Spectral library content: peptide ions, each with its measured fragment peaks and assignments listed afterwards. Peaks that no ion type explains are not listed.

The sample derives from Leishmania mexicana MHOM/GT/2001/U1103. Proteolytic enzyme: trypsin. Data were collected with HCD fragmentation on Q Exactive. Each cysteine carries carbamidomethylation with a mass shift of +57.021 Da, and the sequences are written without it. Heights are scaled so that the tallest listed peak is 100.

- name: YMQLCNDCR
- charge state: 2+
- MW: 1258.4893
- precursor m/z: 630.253
|ProductMz|Abund [%]|annotation|
|---:|---:|---:|
|1096.4354|12.8|y(8)+|
|965.3942|43.3|y(7)+|
|948.3684|31.9|y(7)-NH3+|
|947.3801|9.0|y(7)-H2O+|
|837.3327|55.1|y(6)+|
|820.3096|2.5|y(6)-NH3+|
|724.2508|50.0|y(5)+|
|707.2217|10.8|y(5)-NH3+|
|564.2188|17.0|y(4)+|
|547.1949|2.8|y(4)-NH3+|
|450.1736|6.4|y(3)+|
|433.1518|2.0|y(3)-NH3+|
|423.1697|9.3|b(3)+|
|390.1059|9.7|int CND|
|335.1493|100.0|y(2)+|
|318.1230|6.5|y(2)-NH3+|
|295.1107|11.5|b(2)+|
|276.0643|1.8|int DC|
|275.0813|2.1|int CN|
|274.1209|2.5|int LC|
|267.1159|53.7|a(2)+|
|260.1060|9.6|int MQ|
|242.1503|6.1|int QL|
|214.1549|7.7|int QL-CO|
Probability: 99%

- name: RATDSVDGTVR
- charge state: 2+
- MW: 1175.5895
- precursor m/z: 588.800
|ProductMz|Abund [%]|annotation|
|---:|---:|---:|
|1020.4918|22.2|y(10)+|
|949.4651|14.9|y(9)+|
|903.4123|16.3|b(9)+|
|885.4053|11.2|b(9)-H2O+|
|875.4222|6.3|a(9)+|
|848.4096|3.9|y(8)+|
|802.3689|12.1|b(8)+|
|745.3475|63.6|b(7)+|
|733.3827|56.0|y(7)+|
|728.3228|17.2|b(7)-NH3+|
|630.3206|16.5|b(6)+|
|580.2902|36.4|p-NH3++|
|579.7974|12.1|p-H2O++|
|547.2834|3.7|y(5)+|
|531.2541|13.1|b(5)+|
|444.2202|58.4|b(4)+|
|432.2564|100.0|y(4)+|
|427.1940|21.1|b(4)-NH3+|
|415.2308|5.6|y(4)-NH3+|
|414.2463|4.3|y(4)-H2O+|
|257.1598|15.8|y(2)-NH3+|
|211.1187|4.4|b(2)-NH3+|
Probability: 99%

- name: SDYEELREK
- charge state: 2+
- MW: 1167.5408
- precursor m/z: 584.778
|ProductMz|Abund [%]|annotation|
|---:|---:|---:|
|1081.5112|7.7|y(8)+|
|966.4938|52.9|y(7)+|
|803.4250|100.0|y(6)+|
|785.4072|24.5|y(6)-H2O+|
|674.3838|90.8|y(5)+|
|656.3723|17.5|y(5)-H2O+|
|545.3397|55.1|y(4)+|
|528.3110|4.4|y(4)-NH3+|
|483.7471|7.2|y(7)++|
|432.2561|15.5|y(3)+|
|415.2282|4.8|y(3)-NH3+|
|393.2072|6.3|y(6)-H2O++|
|293.1125|22.7|int YE|
|270.1920|5.6|int LR|
|265.1183|23.9|int YE-CO|
|258.1444|15.3|y(2)-H2O+|
|203.0663|26.4|b(2)+|
Probability: 99%

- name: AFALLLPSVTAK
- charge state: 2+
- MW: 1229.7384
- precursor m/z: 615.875
|ProductMz|Abund [%]|annotation|
|---:|---:|---:|
|1012.6429|5.9|y(10)+|
|941.6012|2.3|y(9)+|
|828.5210|17.0|y(8)+|
|715.4348|35.5|y(7)+|
|697.4246|2.3|y(7)-H2O+|
|602.3503|92.7|y(6)+|
|584.3380|9.1|y(6)-H2O+|
|505.2943|7.2|y(5)+|
|456.2467|7.1|int PSVTA|
|418.2658|8.5|y(4)+|
|403.2346|13.4|b(4)+|
|400.2584|4.7|y(4)-H2O+|
|397.2440|1.9|int LPSV|
|385.2083|15.2|int PSVT|
|375.2407|7.8|a(4)+|
|332.1961|13.1|int FAL|
|324.2282|1.9|int LLP|
|319.1975|33.4|y(3)+|
|298.2116|23.4|int ALL|
|298.1761|3.9|int LPS|
|290.1497|74.3|b(3)+|
|284.1599|13.5|int PSV|
|280.1658|4.1|int LPS-H2O|
|266.1497|18.7|int PSV-H2O|
|227.1750|12.8|int LL|
|219.1126|100.0|b(2)+|
|218.1498|6.1|y(2)+|
|211.1436|2.4|int LP|
|201.1229|2.1|y(2)-NH3+|
|200.1396|3.5|y(2)-H2O+|
|199.1802|11.8|int LL-CO|
|191.1179|74.5|a(2)+|
|185.1285|17.5|int AL|
|185.0923|11.6|int PS|
Probability: 99%

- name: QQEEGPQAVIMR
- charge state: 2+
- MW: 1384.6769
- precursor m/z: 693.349
|ProductMz|Abund [%]|annotation|
|---:|---:|---:|
|1129.5587|60.5|y(10)+|
|1000.5203|26.3|y(9)+|
|949.4495|22.4|b(9)-H2O+|
|871.4844|100.0|y(8)+|
|814.4644|26.6|y(7)+|
|684.8331|17.8|p-NH3++|
|589.3551|21.0|y(5)+|
|518.3102|29.0|y(4)+|
|419.2408|34.0|y(3)+|
|368.1562|13.6|b(3)-H2O+|
|240.0982|34.1|b(2)-NH3+|
|239.1137|27.6|b(2)-H2O+|
Probability: 99%

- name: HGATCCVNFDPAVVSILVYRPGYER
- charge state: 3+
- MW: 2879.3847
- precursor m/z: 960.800
|ProductMz|Abund [%]|annotation|
|---:|---:|---:|
|1718.9612|3.0|y(15)+|
|1701.9277|7.2|y(15)-NH3+|
|1434.7751|9.3|y(12)-NH3+|
|1343.6549|3.6|y(23)++|
|1178.0974|9.1|y(20)++ M+1|
|1177.6013|3.6|y(20)++|
|1162.4413|17.4|b(10)+|
|1152.6149|3.8|y(9)+|
|1135.5851|7.2|y(9)-NH3+|
|1048.5476|8.5|y(18)++ M+1|
|1048.0521|3.7|y(18)++|
|1047.4080|5.5|b(9)+|
|1039.5308|3.6|y(8)+|
|1022.5038|9.3|y(8)-NH3+|
|923.4376|8.7|y(7)-NH3+|
|917.4985|8.9|y(16)++|
|900.3372|3.4|b(8)+|
|859.9822|100.0|y(15)++|
|786.2986|10.5|b(7)+|
|758.3080|6.4|a(7)+|
|687.2311|7.3|b(6)+|
|621.2966|16.5|y(5)+|
|527.2023|3.3|b(5)+|
|367.1710|6.3|b(4)+|
|349.1615|9.5|b(4)-H2O+|
|321.0676|3.7|int CC|
|284.1234|6.6|int DPA|
|268.1646|11.6|int PAV|
|266.1253|15.1|b(3)+|
|248.1142|20.2|b(3)-H2O+|
|213.0874|2.9|int DP|
|195.0876|41.2|b(2)+|
Probability: 99%